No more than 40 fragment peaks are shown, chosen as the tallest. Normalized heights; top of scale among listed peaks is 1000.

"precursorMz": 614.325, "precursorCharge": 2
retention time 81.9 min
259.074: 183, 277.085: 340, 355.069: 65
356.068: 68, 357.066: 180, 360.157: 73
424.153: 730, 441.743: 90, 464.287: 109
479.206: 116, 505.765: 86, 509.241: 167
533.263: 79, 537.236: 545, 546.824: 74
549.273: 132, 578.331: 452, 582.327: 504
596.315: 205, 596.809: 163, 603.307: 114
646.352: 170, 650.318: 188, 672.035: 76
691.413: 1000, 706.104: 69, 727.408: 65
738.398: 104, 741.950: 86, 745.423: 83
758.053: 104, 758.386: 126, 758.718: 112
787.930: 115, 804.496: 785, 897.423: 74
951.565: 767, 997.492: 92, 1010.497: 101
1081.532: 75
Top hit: M(ox)EFIINGFIK (99%)
Modifications: oxidation on M1 | Monoisotopic mass: 1226.6369 Da | Cleavages seen: 6 of 9 | Measured neutral mass: 1226.635 Da | Order not fixed by the main ion series: M1-E2, G7-I9
Marked peaks:
* 259.074 = b2-H2O
* 277.085 = b2
* 360.157 = b3-CH4SO
* 424.153 = b3
* 464.287 = y4
* 509.241 = a4
* 537.236 = b4
* 578.331 = y5
* 582.327 = prec-CH4SO²⁺
* 650.318 = b5
* 691.413 = y6
* 804.496 = y7
* 951.565 = y8
* 1081.532 = b9

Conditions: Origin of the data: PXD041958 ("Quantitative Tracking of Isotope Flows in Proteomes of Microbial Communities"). Recorded for this sample: organism: acid mine drainage microbial community; material: biofilm; time: time point 0; setting: laboratory bioreactor, 40 °C, aerobic. Digestion enzyme: trypsin. Fragment spectra were generated by CID and measured on LTQ Orbitrap Velos.